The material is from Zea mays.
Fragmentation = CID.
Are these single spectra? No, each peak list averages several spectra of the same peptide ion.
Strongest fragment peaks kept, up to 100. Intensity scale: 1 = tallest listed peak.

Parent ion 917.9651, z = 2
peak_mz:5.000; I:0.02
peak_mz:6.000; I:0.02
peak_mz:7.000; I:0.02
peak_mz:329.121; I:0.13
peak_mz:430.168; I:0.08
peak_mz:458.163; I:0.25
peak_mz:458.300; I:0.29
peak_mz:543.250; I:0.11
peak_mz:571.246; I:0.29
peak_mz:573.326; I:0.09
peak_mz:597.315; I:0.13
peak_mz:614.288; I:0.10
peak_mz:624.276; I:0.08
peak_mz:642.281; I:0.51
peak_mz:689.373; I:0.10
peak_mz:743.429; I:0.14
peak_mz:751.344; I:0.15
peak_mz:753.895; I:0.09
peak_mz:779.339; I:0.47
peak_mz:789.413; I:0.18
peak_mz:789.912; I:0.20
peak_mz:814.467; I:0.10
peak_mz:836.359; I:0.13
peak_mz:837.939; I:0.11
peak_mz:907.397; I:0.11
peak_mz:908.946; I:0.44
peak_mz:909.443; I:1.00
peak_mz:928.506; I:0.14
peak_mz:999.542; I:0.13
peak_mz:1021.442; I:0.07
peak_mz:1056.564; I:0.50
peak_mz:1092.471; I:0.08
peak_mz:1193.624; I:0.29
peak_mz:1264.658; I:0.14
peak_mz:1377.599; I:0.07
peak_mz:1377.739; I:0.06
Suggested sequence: C(+57.02)PAELAHGANAGLDIAVR [confident]
Calculated mass: 1833.9156 Da
Backbone bonds with an ion: 13 of 17
Marked peaks: {"458.300": "y4", "573.326": "y5 +D", "743.429": "y7 +GL", "814.467": "y8 +A", "928.506": "y9 +N", "999.542": "y10 +A", "1056.564": "y11 +G", "1193.624": "y12 +H", "597.315": "y12^2", "1264.658": "y13 +A", "1377.739": "y14 +L", "689.373": "y14^2", "753.895": "y15^2 +E", "789.413": "y16^2 +A", "837.939": "y17^2 +P", "329.121": "b3 +C(+57.02)PA", "458.163": "b4 +E", "571.246": "b5 +L", "642.281": "b6 +A", "779.339": "b7 +H", "836.359": "b8 +G", "907.397": "b9 +A", "1021.442": "b10 +N", "1092.471": "b11 +A", "1377.599": "b14 +GLD", "624.276": "b6-H2O", "430.168": "a4", "543.250": "a5", "614.288": "a6", "751.344": "a7", "908.946": "prec-H2O^2", "909.443": "prec-NH3^2", "789.912": "y16^2 iso1"}